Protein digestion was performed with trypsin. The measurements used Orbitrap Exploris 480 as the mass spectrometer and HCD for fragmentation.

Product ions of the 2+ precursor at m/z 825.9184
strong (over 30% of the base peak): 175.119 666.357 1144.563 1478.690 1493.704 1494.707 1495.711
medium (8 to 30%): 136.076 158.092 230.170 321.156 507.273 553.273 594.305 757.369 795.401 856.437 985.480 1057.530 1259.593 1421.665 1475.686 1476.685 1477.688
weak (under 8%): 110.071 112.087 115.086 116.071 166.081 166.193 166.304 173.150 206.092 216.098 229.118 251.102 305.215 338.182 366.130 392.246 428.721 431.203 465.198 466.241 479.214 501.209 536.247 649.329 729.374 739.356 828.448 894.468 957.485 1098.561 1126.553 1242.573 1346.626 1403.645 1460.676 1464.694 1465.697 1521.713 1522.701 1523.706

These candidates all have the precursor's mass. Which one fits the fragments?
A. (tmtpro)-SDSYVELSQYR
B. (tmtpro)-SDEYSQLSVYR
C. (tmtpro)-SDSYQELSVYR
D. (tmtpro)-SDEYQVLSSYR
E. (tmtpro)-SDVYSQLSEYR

Candidate A. For the b and y ions, the match counts are 17 for A, 6 for B, 10 for C, 6 for D and 8 for E.

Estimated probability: 0.99
Peak identities:
175.119 → y1+ +R
338.182 → y2+ +Y
466.241 → y3+ +Q
553.273 → y4+ +S
666.357 → y5+ +L
795.401 → y6+ +E
894.468 → y7+ +V
1057.530 → y8+ +Y
1144.563 → y9+ +S
1259.593 → y10+ +D
392.246 → b1+ +(tmtpro)-S
507.273 → b2+ +D
594.305 → b3+ +S
757.369 → b4+ +Y
856.437 → b5+ +V
985.480 → b6+ +E
1098.561 → b7+ +L
158.092 → y1-NH3+
321.156 → y2-NH3+
536.247 → y4-NH3+
649.329 → y5-NH3+
1126.553 → y9-H2O+
1242.573 → y10-NH3+
739.356 → b4-H2O+
729.374 → a4+
828.448 → a5+
957.485 → a6+
216.098 → int SQ
229.118 → int VE
251.102 → int SY
366.130 → int DSY
465.198 → int DSYV
479.214 → int SYVE
112.087 → Imm-R-NH3
136.076 → Imm-Y
305.215 → intact tag